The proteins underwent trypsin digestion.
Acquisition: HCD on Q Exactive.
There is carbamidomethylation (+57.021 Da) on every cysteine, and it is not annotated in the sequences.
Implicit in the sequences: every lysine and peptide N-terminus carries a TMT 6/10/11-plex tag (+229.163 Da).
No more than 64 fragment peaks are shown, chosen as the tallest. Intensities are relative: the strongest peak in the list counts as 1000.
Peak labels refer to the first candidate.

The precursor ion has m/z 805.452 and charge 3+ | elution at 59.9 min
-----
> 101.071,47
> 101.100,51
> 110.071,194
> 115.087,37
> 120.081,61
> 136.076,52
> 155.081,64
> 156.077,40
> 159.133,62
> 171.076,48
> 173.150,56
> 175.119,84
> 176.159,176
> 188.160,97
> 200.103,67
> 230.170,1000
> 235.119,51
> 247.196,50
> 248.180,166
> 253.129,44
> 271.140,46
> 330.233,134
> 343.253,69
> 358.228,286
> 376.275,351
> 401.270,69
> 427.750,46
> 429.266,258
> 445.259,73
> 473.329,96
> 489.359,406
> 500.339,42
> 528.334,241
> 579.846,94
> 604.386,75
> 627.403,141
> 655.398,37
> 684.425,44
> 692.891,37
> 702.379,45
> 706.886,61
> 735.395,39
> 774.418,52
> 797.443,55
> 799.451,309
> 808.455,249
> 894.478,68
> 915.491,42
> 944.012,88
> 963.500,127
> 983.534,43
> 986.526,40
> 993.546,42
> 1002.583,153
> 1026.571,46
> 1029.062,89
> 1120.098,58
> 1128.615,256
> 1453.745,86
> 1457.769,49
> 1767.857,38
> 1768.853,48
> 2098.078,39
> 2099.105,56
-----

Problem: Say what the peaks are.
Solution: tag ion 230.170, y2 489.359, y1 376.275, b6 799.451, b1 358.228, b2 429.266, y12(2+) 808.455, b3 528.334, y7 1002.583, b4 627.403, a1 330.233, b16(2+) 963.500, y8(2+) 579.846, y17(2+) 1029.062, y15(2+) 944.012, y3 604.386, a2 401.270, y14(2+) 894.478, int. PG 155.081, b11(2+) 706.886, imm Q 101.071, b8 1026.571, b5 684.425, y16(2+) 993.546, a3 500.339

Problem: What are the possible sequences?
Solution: QAVVGDINTERPGMLDLK
Assignment confidence: 0.99

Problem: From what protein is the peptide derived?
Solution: Acyl-CoA binding domain containing 7 (ACBD7, A0A669B8N9), residues 35 to 52.